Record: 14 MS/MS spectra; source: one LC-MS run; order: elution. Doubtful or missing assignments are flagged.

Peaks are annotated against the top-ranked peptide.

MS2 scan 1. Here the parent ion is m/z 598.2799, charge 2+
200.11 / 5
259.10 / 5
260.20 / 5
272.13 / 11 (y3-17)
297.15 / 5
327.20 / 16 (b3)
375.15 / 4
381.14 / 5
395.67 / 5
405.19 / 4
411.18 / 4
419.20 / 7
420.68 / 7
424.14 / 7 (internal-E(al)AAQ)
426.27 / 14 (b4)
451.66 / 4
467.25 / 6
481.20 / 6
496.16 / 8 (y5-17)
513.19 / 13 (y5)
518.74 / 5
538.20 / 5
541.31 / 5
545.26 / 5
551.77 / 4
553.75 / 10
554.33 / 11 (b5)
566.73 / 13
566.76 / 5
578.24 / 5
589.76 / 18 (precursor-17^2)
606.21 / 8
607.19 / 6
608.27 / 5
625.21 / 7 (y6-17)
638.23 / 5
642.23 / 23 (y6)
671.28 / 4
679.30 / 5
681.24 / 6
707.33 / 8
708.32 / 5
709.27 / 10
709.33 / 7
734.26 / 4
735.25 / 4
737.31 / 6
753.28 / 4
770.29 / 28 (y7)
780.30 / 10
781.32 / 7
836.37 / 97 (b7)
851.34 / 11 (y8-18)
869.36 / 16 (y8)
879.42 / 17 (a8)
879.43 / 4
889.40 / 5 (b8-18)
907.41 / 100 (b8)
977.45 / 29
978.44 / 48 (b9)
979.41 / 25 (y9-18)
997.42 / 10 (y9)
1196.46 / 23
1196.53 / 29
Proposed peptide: VVQVQEEAAQA with an aluminium ion in place of three protons (+23.958 Da); the site is not settled (confidence 90%)
Observed mass: 1194.545 Da

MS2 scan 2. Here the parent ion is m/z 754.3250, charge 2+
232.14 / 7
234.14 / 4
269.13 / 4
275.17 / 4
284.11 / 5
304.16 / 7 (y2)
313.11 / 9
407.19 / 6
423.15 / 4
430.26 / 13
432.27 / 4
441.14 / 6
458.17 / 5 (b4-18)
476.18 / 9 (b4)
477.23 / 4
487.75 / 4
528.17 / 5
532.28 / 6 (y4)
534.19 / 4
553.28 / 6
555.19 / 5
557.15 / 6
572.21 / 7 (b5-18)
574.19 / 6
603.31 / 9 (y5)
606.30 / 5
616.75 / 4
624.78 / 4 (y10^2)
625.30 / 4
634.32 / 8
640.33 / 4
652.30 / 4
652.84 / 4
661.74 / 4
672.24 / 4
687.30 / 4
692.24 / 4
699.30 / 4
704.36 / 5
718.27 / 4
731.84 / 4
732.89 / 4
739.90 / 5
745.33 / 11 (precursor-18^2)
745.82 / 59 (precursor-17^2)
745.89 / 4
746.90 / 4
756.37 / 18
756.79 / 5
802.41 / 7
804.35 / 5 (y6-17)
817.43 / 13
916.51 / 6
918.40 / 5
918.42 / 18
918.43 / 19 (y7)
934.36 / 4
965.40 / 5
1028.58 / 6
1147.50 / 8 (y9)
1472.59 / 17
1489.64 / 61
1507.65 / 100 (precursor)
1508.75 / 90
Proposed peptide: QMTDNPW(diox)ADIER (confidence 75%)
Observed mass: 1506.635 Da

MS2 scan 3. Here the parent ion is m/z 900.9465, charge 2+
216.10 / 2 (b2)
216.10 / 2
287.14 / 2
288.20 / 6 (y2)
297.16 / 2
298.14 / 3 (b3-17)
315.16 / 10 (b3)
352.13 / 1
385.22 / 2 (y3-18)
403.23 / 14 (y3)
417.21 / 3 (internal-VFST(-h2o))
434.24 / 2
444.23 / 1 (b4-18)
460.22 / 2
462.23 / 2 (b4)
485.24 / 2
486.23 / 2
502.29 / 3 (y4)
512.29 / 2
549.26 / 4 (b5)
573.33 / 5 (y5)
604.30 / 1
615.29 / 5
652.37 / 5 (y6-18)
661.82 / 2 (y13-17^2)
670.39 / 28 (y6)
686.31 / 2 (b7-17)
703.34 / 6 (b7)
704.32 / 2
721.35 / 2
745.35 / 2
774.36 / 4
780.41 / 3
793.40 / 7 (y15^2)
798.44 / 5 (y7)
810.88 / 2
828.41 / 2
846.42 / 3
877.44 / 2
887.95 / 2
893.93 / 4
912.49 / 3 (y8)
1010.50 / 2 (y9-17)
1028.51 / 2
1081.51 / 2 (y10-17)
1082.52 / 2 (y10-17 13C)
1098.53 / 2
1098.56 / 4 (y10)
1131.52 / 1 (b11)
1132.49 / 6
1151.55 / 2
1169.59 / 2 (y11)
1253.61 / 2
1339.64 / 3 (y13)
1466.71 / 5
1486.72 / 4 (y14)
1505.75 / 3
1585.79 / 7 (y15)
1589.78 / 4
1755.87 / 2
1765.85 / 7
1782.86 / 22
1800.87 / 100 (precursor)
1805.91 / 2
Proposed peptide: SQVFST(-h2o)AADNQPAVDIR (confidence 80%) / SQVFS(-h2o)TAADNQPAVDIR (confidence 10%)
Observed mass: 1799.878 Da

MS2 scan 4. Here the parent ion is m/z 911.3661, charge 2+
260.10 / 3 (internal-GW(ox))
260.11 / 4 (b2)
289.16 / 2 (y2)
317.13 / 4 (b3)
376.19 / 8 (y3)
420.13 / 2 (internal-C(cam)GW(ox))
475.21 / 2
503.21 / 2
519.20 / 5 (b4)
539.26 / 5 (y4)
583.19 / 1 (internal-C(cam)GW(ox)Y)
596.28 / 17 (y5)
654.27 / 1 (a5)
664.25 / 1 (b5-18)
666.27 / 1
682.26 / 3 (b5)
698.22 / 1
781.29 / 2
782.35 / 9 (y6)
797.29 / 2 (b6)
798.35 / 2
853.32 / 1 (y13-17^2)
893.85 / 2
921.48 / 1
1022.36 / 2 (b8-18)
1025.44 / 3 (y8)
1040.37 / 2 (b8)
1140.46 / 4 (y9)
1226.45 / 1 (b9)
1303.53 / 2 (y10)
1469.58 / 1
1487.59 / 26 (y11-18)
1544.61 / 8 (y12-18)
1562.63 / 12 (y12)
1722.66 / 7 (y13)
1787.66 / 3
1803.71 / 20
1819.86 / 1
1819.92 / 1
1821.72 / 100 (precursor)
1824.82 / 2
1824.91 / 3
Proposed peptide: VC(cam)GW(ox)YDNEWGYSNR (confidence 75%)
Observed mass: 1820.718 Da

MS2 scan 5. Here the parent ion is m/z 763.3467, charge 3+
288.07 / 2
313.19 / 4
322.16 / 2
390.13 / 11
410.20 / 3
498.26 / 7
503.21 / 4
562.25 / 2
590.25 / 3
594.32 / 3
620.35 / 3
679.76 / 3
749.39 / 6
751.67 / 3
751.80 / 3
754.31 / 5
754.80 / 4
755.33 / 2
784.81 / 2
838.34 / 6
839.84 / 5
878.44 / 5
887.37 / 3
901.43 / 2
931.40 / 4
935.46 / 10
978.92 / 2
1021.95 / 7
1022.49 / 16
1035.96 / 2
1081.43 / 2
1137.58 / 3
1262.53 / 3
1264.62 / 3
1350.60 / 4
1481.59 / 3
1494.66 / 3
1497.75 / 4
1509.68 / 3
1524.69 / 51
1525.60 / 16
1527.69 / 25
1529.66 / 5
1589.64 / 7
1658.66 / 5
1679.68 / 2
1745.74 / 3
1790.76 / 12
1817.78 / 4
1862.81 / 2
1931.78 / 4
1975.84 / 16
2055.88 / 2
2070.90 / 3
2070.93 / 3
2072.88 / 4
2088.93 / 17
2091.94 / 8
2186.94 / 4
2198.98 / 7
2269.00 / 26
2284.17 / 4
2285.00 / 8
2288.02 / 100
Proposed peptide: no peptide assigned
Observed mass: 2287.018 Da

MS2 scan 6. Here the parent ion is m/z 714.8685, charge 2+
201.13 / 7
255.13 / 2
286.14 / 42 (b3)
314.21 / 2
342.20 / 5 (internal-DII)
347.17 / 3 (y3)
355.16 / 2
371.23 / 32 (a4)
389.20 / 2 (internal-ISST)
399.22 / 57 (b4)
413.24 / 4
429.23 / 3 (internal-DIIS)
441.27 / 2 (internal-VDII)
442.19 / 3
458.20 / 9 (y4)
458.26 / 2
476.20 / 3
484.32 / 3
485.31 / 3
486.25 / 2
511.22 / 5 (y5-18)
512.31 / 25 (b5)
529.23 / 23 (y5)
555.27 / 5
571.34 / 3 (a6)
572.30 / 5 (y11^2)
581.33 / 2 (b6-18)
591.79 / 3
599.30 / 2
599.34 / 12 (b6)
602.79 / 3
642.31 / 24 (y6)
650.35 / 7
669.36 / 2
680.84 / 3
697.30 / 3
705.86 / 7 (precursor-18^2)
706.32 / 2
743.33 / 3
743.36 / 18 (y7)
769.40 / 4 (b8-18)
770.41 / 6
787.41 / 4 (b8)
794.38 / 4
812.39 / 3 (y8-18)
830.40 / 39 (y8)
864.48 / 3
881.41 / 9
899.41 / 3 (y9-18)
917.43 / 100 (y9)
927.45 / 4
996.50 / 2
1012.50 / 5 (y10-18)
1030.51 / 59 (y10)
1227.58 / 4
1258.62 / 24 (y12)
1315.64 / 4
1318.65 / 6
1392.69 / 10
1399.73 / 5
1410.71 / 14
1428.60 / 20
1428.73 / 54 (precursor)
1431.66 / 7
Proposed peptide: AVDIISSTLAE(-h2o)GDR (confidence 75%) / AVDIISSTLAEGD(-h2o)R (confidence 10%)
Observed mass: 1427.722 Da

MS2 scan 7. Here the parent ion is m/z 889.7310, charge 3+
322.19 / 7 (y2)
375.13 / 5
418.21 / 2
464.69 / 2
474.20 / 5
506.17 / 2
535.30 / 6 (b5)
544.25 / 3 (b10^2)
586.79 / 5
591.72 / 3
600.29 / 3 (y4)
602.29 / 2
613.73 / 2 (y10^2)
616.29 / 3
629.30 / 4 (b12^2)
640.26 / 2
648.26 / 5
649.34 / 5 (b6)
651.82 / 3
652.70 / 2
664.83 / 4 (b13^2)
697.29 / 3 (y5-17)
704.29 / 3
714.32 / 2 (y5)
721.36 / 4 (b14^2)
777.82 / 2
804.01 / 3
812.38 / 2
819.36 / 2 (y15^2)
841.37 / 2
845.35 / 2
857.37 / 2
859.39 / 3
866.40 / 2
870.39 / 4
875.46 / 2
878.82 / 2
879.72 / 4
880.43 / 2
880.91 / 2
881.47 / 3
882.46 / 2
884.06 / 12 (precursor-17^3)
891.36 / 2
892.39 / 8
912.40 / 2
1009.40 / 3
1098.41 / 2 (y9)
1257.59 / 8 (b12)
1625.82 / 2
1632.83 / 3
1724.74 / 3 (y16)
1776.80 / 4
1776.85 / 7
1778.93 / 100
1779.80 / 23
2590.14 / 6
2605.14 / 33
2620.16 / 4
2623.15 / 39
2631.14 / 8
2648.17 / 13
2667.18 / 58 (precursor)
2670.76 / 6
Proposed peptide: VVAQHNYMSGLGALQGDTSNDYFR with an aluminium ion in place of three protons (+23.958 Da) (unlocalised) (confidence 90%)
Observed mass: 2666.171 Da

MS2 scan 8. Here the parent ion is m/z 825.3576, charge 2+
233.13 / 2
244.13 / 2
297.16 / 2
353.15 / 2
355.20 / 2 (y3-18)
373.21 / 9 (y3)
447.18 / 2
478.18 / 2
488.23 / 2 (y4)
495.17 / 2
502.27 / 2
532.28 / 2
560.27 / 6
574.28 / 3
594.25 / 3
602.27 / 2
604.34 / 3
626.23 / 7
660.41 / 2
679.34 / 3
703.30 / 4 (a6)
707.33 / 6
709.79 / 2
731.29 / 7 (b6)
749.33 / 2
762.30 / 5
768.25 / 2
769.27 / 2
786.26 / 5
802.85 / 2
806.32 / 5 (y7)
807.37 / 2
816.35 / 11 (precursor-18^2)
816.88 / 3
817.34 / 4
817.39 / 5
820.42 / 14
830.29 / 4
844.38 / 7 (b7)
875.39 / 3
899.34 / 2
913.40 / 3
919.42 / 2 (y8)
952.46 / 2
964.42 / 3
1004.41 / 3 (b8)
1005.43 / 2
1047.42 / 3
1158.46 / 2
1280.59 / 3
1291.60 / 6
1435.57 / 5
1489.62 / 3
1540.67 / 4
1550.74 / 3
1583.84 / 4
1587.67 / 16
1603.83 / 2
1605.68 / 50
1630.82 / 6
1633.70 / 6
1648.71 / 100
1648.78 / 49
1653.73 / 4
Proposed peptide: LGPYEFIC(cam)TGDPEK + an aluminium ion in place of three protons (+23.958 Da) (site open) (confidence 40%)
Observed mass: 1648.701 Da

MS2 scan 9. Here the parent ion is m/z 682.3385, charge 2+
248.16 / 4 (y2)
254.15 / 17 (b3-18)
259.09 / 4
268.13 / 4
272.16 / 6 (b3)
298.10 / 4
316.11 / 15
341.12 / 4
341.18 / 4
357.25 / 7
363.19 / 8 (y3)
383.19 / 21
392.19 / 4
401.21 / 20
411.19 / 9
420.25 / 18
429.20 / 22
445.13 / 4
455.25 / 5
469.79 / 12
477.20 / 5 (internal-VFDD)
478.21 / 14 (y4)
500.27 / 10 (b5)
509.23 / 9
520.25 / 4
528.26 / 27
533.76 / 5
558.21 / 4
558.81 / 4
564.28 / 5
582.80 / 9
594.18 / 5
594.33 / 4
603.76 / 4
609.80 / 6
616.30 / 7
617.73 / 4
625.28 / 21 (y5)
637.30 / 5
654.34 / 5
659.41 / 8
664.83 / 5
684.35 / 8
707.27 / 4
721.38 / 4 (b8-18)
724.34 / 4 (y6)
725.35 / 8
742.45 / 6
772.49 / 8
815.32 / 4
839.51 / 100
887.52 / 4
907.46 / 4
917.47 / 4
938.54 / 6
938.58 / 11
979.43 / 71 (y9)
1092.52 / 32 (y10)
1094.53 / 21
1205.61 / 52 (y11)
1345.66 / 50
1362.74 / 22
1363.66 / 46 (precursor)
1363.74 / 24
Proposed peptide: GTLLDGT(-h2o)VFDDTK (confidence 85%) / GTLLD(-h2o)GTVFDDTK (confidence 5%)
Explained intensity: 35%
Bonds covered: 9 of 12
Observed mass: 1362.662 Da

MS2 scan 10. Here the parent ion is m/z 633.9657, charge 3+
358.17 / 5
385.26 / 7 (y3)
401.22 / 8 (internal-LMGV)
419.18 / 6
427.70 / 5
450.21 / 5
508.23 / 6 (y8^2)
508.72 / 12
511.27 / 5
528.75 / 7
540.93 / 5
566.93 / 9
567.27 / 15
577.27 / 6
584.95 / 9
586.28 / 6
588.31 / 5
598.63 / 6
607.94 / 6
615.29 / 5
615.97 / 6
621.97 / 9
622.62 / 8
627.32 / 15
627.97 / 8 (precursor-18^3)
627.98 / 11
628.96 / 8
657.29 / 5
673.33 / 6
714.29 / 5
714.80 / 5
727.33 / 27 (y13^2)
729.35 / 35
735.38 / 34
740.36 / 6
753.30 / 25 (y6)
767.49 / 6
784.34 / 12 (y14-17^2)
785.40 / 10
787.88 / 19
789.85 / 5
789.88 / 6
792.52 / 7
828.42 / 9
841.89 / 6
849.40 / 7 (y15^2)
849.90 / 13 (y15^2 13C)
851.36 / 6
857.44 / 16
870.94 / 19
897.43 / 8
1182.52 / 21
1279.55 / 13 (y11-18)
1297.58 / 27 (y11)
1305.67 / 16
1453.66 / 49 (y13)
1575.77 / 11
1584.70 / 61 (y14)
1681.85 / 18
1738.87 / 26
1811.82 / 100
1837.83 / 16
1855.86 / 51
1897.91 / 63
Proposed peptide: TTLMGVNPAYVNDDLPR + an aluminium ion in place of three protons (+23.958 Da) (site open) (confidence 25%)
Observed mass: 1898.875 Da

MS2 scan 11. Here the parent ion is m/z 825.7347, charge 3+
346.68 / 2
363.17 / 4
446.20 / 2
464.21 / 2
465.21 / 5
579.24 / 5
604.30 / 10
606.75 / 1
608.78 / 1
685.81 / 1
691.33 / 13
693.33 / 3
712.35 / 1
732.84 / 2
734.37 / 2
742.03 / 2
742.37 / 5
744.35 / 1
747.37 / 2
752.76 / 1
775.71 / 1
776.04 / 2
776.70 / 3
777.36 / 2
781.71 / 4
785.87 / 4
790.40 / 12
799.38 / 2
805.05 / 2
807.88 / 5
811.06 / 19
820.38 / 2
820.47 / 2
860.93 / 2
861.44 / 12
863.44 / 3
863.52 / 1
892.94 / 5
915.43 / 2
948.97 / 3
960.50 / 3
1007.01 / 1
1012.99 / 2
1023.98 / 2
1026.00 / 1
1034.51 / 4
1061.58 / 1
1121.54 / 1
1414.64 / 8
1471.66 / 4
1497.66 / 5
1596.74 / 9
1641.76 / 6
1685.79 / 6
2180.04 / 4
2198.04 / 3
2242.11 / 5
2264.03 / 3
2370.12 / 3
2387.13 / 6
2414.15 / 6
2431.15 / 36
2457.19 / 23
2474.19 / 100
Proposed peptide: no confident match
Observed mass: 2474.182 Da

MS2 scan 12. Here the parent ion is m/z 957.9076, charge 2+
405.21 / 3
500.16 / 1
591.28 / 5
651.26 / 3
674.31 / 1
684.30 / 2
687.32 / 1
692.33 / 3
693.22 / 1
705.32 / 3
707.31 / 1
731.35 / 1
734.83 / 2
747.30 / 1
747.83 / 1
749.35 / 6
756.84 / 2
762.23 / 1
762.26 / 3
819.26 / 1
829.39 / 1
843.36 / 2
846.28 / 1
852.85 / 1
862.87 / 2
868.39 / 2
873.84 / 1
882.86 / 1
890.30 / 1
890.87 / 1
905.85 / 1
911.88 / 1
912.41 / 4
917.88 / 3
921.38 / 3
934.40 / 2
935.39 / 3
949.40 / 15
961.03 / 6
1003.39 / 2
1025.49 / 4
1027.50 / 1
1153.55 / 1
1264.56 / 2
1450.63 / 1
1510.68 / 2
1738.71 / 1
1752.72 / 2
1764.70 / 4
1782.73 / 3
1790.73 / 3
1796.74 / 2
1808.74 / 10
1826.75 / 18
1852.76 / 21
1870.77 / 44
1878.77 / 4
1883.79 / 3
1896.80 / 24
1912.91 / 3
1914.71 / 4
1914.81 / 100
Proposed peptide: unidentified
Observed mass: 1913.801 Da

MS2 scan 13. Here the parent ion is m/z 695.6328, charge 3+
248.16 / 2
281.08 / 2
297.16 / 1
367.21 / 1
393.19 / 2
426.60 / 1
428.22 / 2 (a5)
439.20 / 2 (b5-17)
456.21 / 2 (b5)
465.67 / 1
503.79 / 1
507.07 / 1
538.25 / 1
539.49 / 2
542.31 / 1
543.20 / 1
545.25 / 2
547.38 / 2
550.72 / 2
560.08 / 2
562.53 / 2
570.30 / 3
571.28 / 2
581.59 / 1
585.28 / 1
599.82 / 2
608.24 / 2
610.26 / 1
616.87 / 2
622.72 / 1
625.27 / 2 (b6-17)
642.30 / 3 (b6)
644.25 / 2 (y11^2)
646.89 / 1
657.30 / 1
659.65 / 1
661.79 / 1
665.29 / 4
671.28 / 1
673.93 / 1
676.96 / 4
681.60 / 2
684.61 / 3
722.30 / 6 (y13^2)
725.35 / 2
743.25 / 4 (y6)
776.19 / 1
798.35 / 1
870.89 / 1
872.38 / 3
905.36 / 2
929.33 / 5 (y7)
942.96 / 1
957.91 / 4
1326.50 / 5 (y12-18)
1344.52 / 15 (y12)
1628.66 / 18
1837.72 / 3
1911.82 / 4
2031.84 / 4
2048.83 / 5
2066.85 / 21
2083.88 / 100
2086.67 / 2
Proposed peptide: GNGNIWVGGMGIWDDQDAR and an aluminium ion in place of three protons (+23.958 Da), position not fixed by the fragments (confidence 40%)
Observed mass: 2083.877 Da

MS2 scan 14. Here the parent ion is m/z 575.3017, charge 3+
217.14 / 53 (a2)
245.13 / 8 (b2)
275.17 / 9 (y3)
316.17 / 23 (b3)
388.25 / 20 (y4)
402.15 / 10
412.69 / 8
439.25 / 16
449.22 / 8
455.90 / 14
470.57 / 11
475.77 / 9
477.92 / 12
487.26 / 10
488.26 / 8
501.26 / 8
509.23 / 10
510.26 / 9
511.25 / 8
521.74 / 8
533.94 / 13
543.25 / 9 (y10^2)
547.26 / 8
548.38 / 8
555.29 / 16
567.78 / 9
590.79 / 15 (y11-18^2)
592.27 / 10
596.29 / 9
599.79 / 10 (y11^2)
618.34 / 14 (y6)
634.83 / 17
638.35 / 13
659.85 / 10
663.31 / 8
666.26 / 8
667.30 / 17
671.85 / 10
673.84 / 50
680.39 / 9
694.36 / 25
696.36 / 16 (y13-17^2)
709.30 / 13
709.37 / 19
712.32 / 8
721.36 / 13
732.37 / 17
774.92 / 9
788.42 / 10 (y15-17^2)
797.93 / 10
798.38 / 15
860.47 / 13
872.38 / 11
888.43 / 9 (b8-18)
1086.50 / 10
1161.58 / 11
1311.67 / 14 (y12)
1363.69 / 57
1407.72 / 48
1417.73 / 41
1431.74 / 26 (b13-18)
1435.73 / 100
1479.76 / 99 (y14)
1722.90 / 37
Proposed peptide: MIAPIIDQLSTELAGK plus an aluminium ion in place of three protons (+23.958 Da), site not determined (confidence 90%)
Observed mass: 1722.883 Da

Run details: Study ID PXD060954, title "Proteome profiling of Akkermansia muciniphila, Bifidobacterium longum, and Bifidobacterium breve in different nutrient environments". Taxonomy: Akkermansia muciniphila ATCC BAA-835. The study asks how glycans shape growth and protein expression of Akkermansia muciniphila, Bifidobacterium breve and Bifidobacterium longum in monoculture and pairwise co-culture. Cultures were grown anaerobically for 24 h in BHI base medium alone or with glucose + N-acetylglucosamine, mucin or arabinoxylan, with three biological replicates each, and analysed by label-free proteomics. Cell pellets lysed in 8 M urea, reduced, FASP alkylation and trypsin digestion, C18 ZipTip desalting; nanoElute C18 (25 cm Aurora) separation on a timsTOF Pro in positive DDA-PASEF mode; spectral counting (NSAF) quantification. Conditions of this sample: strain: ATCC BAA-835; treatment: monoculture; medium: BHI base medium; material: cell pellet; time: 24 h. The protein sample was treated with trypsin for digestion. The spectra were recorded on timsTOF Pro.